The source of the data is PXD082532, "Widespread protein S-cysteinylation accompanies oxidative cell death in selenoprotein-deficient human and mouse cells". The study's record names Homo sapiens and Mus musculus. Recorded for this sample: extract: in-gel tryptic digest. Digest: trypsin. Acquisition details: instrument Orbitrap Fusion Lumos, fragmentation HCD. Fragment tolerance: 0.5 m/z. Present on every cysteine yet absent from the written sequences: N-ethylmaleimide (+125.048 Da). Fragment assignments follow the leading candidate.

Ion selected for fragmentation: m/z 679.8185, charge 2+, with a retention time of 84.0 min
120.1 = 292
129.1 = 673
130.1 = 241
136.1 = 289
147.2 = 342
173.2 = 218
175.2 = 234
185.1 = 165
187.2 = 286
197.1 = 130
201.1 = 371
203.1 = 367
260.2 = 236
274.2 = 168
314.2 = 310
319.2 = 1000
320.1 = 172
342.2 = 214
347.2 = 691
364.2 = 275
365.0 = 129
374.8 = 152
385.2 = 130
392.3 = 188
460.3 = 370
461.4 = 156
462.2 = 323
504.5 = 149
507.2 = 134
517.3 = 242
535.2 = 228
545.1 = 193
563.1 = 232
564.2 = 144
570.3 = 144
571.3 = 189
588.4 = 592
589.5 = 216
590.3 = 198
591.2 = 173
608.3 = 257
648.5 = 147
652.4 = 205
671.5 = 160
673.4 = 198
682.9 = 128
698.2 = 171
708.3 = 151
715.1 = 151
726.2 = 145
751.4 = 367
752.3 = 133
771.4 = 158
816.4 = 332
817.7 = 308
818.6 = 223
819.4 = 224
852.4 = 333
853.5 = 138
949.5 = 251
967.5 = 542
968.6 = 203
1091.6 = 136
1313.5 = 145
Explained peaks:
m/z 147.2: y1 +K
m/z 260.2: y2 +L
m/z 347.2: y3 +S
m/z 460.3: y4 +L
m/z 588.4: y5 +Q
m/z 751.4: y6 +Y
m/z 852.4: y7 +T
m/z 967.5: y8 +D
m/z 507.2: b3 +CYD
m/z 608.3: b4 +T
m/z 129.1: y1-H2O
m/z 949.5: y8-H2O
m/z 201.1: a1
m/z 364.2: a2
m/z 136.1: imm Y
m/z 461.4: y4 isotope
m/z 589.5: y5 isotope
m/z 752.3: y6 isotope
m/z 853.5: y7 isotope
m/z 968.6: y8 isotope
Ranked matches:
- CYDTYQLSLK | 0.99
Chemical formula: C61H91N13O20S
Calculated mass: 1357.6224 Da
Error: +0.0 ppm
Intensity explained: 41%
Neutral mass: 1357.622 Da
Stretches of unproven order: C1-Y2